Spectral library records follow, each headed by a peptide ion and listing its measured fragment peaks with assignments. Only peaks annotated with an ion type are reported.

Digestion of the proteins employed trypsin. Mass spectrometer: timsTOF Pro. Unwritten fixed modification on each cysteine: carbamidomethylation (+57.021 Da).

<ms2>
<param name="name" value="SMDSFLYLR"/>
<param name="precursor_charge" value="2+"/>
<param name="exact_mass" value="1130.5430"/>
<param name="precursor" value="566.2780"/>
<m_z>235.105 249.157 271.173 277.152 288.200 316.098 332.120 334.105 350.134 403.129 424.221 434.237 451.263 463.217 547.323 564.348 711.414 780.434 798.447 895.458 913.475 1044.511</m_z>
<intensity>2 2 2 2 3 2 4 7 5 1 2 9 17 5 4 27 32 2 64 15 100 4</intensity>
<ion>"internal SF" "internal LY-28" "y2-17" "internal LY" "y2" "b3-18" "internal DSF-18" "b3" "internal DSF" "b4-18" "internal FLY" "y3-17" "y3" "internal DSFL" "y4-17" "y4" "y5" "y6-18" "y6" "y7-18" "y7" "y8"</ion>
</ms2>
Posterior probability: 99%

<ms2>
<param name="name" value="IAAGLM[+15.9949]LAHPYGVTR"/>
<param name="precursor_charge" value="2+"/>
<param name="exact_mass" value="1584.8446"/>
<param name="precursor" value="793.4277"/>
<m_z>313.184 389.183 432.252 507.277 509.304 545.306 555.293 573.303 595.312 637.337 668.377 675.343 686.385 692.370 693.424 757.420 811.411 829.427 830.482 866.486 882.465 894.484 900.466 1013.541 1096.585 1160.580 1330.684 1337.731 1401.721 1408.760 1472.764 1585.846</m_z>
<intensity>2 4 4 2 1 3 1 8 2 3 1 2 3 36 1 5 3 26 2 6 1 7 20 11 3 12 18 9 21 7 11 100</intensity>
<ion>"b4" "internal AGLM[+15.9949]" "y4" "y9^2" "b6-64" "a6" "b6-18" "b6" "y5" "y11^2" "b7-18" "y6-17" "b7" "y6" "b8-64" "b8" "y7-18" "y7" "b9-64" "a9" "y8-18" "b9" "y8" "y9" "y10-64" "y10" "y12" "y13-64" "y13" "y14-64" "y14" "p"</ion>
</ms2>
Posterior probability: 99%